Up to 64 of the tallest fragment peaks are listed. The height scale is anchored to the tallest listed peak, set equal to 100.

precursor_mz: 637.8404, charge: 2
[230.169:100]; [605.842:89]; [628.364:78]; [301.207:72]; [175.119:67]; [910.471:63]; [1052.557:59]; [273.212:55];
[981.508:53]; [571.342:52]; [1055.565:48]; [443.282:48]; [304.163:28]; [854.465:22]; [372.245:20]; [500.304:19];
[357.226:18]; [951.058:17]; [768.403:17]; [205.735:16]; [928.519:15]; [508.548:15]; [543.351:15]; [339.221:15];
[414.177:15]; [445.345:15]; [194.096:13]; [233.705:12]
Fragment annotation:
y1 175.12
b1 301.21
b2 372.25
b3 443.28
b4 500.30
b5 571.34
b6 628.36
b8 854.47
y3-CH4SO 357.23
y8-CH4SO 768.40
y10-CH4SO 910.47
a1 273.21
p-CH4SO 2+ 605.84
whole tag 230.17
Ranked matches: {"[TMT6plex]-AAAGAGPEM[Oxidation]VR": 0.98}
Formula: C50[13C]4H92N15[15N]O17S | Precursor mass error: +0.9 ppm | Bonds covered: 8 of 10 | Organism: Homo sapiens | Termini: one end was not made by the enzyme | Residues whose order the peaks leave open: P7-E8, M9-V10

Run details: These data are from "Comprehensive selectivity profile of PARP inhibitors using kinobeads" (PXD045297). The sample was prepared from Homo sapiens. Experimental condition: material: lysate mix of HEK293, K-562, HepG2 cells and placenta; method: kinobeads pull-down, TMT labelled. The digest was prepared with trypsin.